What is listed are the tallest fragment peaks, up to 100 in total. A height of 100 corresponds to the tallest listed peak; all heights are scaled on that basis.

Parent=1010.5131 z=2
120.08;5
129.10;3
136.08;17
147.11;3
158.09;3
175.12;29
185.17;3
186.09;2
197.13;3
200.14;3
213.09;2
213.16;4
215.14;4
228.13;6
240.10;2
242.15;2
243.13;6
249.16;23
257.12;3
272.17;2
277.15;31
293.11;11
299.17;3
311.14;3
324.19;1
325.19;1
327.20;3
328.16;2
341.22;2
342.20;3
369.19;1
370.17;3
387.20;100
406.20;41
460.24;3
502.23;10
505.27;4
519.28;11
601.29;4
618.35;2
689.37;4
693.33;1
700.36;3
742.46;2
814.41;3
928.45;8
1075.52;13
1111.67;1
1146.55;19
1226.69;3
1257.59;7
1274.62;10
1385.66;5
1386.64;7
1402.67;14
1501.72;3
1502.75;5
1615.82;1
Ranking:
1. LYELVQQAFNNVVDPDR, 0.99
Modifications: none | Elemental formula: C90H138N24O29 | Calculated monoisotopic mass: 2019.0062 Da | Error: +2.7 ppm | Share of listed intensity explained: 89% | Observed mass: 2019.012 Da | Termini: one end was not made by the enzyme | Order taken from the database: L1-Y2, P15-D16
Fragment assignments: 120.08 is Imm-F | 136.08 is Imm-Y | 158.09 is y1-NH3 | 175.12 is y1 | 185.17 is internal-LV-CO | 200.14 is internal-VQ-CO | 213.09 is internal-DP | 213.16 is internal-LV | 215.14 is internal-EL-CO | 228.13 is internal-VQ | 243.13 is internal-EL | 249.16 is a2 | 257.12 is internal-QQ | 277.15 is b2 | 293.11 is internal-YE | 324.19 is internal-ELV-H2O | 328.16 is internal-QQA | 341.22 is internal-LVQ | 342.20 is internal-ELV | 369.19 is y3-H2O | 370.17 is y3-NH3 | 387.20 is y3 | 406.20 is b3 | 502.23 is y4 | 505.27 is internal-YELV | 519.28 is b4 | 601.29 is y5 | 618.35 is b5 | 693.33 is y12-NH3^2 | 700.36 is y6 | 814.41 is y7 | 928.45 is y8 | 1075.52 is y9 | 1146.55 is y10 | 1257.59 is y11-NH3 | 1274.62 is y11 | 1385.66 is y12-NH3 | 1402.67 is y12 | 1615.82 is b14-H2O

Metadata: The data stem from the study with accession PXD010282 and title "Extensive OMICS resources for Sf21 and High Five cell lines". Organisms in this study: Spodoptera frugiperda and Trichoplusia ni. Conditions of this sample: strain: Sf21; material: cells; extract: tryptic peptides, high pH reversed-phase prefractionated; method: MaxQuant Andromeda peak list, HCD FTMS. The proteins were cleaved with trypsin. Fragments with a clear isotope pattern were recalculated as singly charged ions.